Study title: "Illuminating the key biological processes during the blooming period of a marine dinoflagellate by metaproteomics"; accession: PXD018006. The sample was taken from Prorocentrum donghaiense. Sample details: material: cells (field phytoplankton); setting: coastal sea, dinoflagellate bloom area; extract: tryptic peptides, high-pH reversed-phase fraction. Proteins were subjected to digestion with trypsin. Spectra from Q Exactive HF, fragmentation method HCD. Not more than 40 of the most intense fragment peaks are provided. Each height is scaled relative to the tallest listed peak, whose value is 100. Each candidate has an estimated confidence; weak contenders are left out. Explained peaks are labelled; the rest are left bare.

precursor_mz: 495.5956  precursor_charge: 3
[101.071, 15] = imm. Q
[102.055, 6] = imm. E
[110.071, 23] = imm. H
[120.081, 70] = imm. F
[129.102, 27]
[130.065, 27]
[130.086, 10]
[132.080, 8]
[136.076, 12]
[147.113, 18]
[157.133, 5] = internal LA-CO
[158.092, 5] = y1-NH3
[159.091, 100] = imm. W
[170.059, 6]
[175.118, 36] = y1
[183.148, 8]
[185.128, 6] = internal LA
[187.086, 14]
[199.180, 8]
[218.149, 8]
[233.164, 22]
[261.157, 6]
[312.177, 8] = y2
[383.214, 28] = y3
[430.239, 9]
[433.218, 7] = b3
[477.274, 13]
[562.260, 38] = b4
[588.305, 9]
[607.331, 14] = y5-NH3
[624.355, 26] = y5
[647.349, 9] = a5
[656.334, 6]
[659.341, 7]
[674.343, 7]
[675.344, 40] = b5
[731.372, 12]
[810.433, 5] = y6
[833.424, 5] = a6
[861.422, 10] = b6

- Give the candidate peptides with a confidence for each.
  RFEELWQLAHR
Certainty: 99%

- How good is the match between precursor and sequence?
  The computed m/z is 495.5968; the error is therefore -2.3 ppm.

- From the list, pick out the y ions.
  y1, y2, y3, y5 and y6.

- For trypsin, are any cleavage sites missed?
  The enzyme failed to cut after R1, giving a count of 1.